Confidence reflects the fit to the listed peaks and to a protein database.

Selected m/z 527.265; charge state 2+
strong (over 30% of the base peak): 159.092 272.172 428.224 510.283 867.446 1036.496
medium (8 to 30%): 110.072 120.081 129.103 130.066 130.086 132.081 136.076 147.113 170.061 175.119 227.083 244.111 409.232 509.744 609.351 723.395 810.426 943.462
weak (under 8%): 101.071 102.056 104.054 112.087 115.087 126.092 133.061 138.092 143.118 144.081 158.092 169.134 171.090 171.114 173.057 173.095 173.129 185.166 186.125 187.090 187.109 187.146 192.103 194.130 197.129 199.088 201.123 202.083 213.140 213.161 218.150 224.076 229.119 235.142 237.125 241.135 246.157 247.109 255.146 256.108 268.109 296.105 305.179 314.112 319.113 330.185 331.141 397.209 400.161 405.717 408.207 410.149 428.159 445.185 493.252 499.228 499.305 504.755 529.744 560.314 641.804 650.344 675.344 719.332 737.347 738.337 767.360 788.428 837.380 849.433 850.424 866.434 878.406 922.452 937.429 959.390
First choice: WGSNVTHPR
Chance of being right: 0.99
Next best: none
PTMs: none; Molecular formula: C46H68N16O13; Theoretical neutral mass: 1052.5152 Da; Bond coverage: 8 of 8; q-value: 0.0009; Source protein: Probable NADH-dependent butanol dehydrogenase 2 (yugK, O05240); Position in protein: 163-171; Protein's organism: Bacillus subtilis; Cleavage: one end was not made by the enzyme
Annotation: 159.092 W immonium; 272.172 y2; 867.446 y8; 510.283 y4; 810.426 y7; 175.119 y1; 409.232 y3; 723.395 y6; 110.072 H immonium; 609.351 y5; 244.111 b2; 255.146 y2-NH3; 202.083 int. SN; 331.141 b3; 201.123 int. VT; 850.424 y8-NH3; 849.433 y8-H2O; 405.717 y7 2+; 493.252 y4-NH3; 173.129 int. VT-CO; 428.159 b4-NH3; 112.087 R-NH3 immonium; 445.185 b4; 158.092 y1-NH3; 305.179 y5 2+; 397.209 y7-NH3 2+

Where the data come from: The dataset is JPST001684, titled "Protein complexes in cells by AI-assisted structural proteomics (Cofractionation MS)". Organism(s): Bacillus subtilis subsp. subtilis str. 168. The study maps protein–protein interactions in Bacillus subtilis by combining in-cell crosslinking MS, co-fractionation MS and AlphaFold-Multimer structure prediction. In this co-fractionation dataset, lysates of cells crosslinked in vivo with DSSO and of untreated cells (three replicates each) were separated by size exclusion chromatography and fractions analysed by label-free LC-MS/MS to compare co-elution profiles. Enzymatic digestion was performed using trypsin. The measurements were made on Q Exactive.